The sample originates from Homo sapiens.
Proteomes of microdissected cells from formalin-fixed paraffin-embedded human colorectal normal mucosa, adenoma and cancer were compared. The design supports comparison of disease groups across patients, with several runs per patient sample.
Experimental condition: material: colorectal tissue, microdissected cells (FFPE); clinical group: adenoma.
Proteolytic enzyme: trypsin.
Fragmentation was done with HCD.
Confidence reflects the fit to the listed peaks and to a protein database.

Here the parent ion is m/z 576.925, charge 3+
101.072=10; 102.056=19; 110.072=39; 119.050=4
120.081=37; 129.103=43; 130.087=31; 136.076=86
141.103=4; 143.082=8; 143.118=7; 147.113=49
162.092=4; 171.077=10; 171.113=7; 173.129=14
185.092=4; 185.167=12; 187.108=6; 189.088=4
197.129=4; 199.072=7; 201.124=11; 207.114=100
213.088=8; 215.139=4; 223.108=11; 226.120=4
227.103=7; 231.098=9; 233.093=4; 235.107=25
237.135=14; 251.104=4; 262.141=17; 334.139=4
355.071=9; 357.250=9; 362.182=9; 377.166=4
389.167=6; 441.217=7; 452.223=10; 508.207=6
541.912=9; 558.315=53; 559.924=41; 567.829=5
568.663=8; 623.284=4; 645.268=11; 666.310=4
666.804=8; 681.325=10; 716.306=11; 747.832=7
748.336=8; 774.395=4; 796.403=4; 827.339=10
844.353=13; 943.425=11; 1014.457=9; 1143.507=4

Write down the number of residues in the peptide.
The peptide is 15 residues long.

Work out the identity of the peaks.
207.114  a2
136.076  imm(Y)
147.113  y1
129.103  y1-H2O
110.072  imm(H)
120.081  imm(F)
130.087  y1-NH3
235.107  b2
102.056  imm(E)
262.141  y2
844.353  y7
716.306  y6
645.268  y5
223.108  int YS-CO
943.425  y8
101.072  imm(Q)
827.339  y7-NH3
1014.457  y9
231.098  int TE
748.336  y13++ isotope
213.088  int TE-H2O
143.118  int AV-CO
747.832  y13++
171.113  int AV
389.167  int STEA
508.207  y4
189.088  y3++
233.093  int YS-H2O
1143.507  y10
377.166  y3
251.104  int YS
666.310  y12++

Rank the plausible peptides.
#1 SFYSTEAVQAHMN[Deamidated]DK (0.99)

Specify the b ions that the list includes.
b2.